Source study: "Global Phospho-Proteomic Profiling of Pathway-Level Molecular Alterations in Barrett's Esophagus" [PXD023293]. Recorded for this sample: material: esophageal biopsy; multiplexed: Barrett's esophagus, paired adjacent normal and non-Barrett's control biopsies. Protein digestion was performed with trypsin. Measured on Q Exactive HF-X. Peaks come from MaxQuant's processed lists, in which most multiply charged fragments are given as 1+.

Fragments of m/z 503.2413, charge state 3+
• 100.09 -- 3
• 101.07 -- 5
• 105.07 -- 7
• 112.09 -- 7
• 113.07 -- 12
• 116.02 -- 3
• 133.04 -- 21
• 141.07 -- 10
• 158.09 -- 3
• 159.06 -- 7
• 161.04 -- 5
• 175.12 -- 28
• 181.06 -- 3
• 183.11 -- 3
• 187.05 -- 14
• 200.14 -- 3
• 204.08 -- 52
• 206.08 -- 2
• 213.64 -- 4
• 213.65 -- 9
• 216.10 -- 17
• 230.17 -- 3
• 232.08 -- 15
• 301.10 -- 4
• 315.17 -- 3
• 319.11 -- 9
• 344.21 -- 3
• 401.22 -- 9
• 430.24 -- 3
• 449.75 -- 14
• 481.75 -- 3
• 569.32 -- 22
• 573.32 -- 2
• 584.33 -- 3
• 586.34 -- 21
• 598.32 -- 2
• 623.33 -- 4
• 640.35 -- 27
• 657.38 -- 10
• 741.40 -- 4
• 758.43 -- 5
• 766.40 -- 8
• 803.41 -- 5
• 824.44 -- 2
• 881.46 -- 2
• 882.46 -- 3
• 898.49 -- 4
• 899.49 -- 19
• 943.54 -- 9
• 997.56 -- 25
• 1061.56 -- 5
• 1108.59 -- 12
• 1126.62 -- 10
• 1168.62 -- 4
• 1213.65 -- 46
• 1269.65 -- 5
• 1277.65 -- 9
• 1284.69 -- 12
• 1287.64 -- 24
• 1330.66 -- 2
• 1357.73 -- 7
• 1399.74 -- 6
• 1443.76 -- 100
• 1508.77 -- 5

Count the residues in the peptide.
The peptide has 14 residues.

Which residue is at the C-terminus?
Arginine, i.e. R.

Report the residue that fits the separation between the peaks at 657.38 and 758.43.
Difference 101.05, in line with threonine (T) (residue mass 101.05).

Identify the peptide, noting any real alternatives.
#1 C[Carbamidomethyl]ASQVGM[Oxidation]TAPGTRR [99%]

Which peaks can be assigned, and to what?
101.07: immonium Q, 112.09: immonium R-NH3, 133.04: a1, 158.09: y1-NH3, 175.12: y1, 204.08: a2, 232.08: b2, 301.10: b3-H2O, 315.17: SQV internal, 319.11: b3, 449.75: y9-CH4SO++, 481.75: y9++, 569.32: y5-NH3, 586.34: y5, 640.35: y6-NH3, 657.38: y6, 741.40: y7-NH3, 758.43: y7, 898.49: y9-CH4SO, 997.56: y10-CH4SO, 1061.56: y10, 1330.66: y13-NH3

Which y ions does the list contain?
y1, y5, y6, y7, y9 and y10.

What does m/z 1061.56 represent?
The signal at m/z 1061.56 is annotated y10: the last 10 residues (VGMTAPGTRR), charge 1+.